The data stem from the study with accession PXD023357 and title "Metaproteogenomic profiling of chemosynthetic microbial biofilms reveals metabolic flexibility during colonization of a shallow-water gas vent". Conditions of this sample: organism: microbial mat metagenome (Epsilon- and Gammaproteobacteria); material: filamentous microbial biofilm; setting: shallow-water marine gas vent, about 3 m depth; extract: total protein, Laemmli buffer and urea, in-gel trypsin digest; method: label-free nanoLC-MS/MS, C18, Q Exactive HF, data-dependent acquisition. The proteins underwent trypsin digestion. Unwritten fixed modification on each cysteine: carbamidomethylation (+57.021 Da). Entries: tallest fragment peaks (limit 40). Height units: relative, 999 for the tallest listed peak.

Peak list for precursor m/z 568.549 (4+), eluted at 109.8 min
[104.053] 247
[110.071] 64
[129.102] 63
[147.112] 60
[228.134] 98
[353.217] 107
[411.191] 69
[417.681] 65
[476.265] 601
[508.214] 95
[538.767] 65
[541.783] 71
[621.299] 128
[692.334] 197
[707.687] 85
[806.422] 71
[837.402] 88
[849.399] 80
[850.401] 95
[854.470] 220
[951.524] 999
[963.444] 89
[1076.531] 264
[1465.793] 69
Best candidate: INAVAHACPAALMPGSEHLALK
Estimated confidence: 90%
Monoisotopic mass: 2270.1664 Da
Bonds covered: 7 of 21
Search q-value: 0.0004
Neutral mass: 2270.167 Da
Stretches of unproven order: I1-N2, A3-C8, P9-A11, G15-L21
Fragment annotation:
951.524 y9
476.265 y9(2+)
1076.531 b11
104.053 immonium M
854.470 y8
621.299 internal PGSEHL
353.217 internal PAAL
228.134 b2
508.214 internal PGSEH
837.402 b8
541.783 y10(2+)
538.767 b11(2+)
110.071 immonium H
129.102 y1-H2O
147.112 y1